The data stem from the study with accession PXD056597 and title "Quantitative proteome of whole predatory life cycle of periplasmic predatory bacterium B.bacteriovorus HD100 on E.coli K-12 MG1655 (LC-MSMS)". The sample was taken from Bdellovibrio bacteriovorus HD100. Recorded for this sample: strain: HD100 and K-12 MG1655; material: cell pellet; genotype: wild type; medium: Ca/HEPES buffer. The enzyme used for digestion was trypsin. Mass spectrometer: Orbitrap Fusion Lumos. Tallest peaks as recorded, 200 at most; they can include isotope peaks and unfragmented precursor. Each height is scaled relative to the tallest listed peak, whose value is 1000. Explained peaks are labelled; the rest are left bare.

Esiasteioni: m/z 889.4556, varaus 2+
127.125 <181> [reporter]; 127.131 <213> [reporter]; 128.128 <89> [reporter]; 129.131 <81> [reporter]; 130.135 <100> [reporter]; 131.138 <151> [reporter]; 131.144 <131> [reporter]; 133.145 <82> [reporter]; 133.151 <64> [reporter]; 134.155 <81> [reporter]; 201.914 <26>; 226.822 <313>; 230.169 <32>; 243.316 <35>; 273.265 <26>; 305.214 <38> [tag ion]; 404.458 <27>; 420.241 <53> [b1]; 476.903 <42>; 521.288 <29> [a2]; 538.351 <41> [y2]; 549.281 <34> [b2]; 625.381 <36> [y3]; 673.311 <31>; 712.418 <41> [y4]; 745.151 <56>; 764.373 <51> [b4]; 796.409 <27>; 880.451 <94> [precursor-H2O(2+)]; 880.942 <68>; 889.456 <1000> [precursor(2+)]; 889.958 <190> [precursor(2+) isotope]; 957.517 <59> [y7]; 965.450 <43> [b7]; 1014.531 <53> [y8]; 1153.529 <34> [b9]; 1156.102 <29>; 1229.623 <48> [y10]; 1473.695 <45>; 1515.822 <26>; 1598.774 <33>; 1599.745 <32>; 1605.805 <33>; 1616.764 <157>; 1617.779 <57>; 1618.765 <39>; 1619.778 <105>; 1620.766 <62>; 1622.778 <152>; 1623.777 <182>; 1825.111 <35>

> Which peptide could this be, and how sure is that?
* [TMTpro]-DESQGGSTSSSK[TMTpro], confident

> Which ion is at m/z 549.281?
m/z 549.281 is assigned as b2, that is, the first 2 residues (DE), charge 1+.